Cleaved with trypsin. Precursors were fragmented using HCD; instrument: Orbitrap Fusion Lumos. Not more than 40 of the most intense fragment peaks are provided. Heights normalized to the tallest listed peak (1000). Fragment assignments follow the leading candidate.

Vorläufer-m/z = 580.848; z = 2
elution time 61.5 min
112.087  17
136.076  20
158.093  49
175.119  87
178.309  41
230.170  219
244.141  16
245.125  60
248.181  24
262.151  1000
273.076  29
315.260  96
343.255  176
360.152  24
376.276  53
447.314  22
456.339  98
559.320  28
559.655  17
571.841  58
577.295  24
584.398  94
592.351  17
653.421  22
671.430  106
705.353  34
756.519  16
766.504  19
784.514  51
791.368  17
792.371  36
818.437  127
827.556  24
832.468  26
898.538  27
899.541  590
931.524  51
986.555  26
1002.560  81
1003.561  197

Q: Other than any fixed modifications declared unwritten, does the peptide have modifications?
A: Yes, the peptide carries a TMT 6/10/11-plex tag on the N-terminus.

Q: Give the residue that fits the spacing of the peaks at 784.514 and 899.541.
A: A residue mass of 115.027, that of aspartate (D), matches the observed gap of 115.027.

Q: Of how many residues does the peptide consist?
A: Peptide length = 8 residues.

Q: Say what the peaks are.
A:
112.087 → immonium R-NH3
158.093 → y(1)-NH3
175.119 → y(1)
230.170 → cleaved tag
244.141 → y(2)-H2O
245.125 → y(2)-NH3
262.151 → y(2)
315.260 → a(1)
343.255 → b(1)
360.152 → y(3)-NH3
456.339 → b(2)
571.841 → precursor-H2O^2
577.295 → y(5)
584.398 → b(3)
653.421 → b(4)-H2O
671.430 → b(4)
705.353 → y(6)
756.519 → a(5)
766.504 → b(5)-H2O
784.514 → b(5)
818.437 → y(7)
899.541 → b(6)

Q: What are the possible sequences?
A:
- (tmt)-ILQSLDSR (almost certain)

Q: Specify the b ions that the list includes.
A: b1, b2, b3, b4, b5 and b6.

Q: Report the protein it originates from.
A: Proton pump-interactor 1 (PPI1, O23144), residues 365 to 372 (other genes whose proteins hold it: 4).

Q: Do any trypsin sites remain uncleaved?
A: Missed cleavages: none.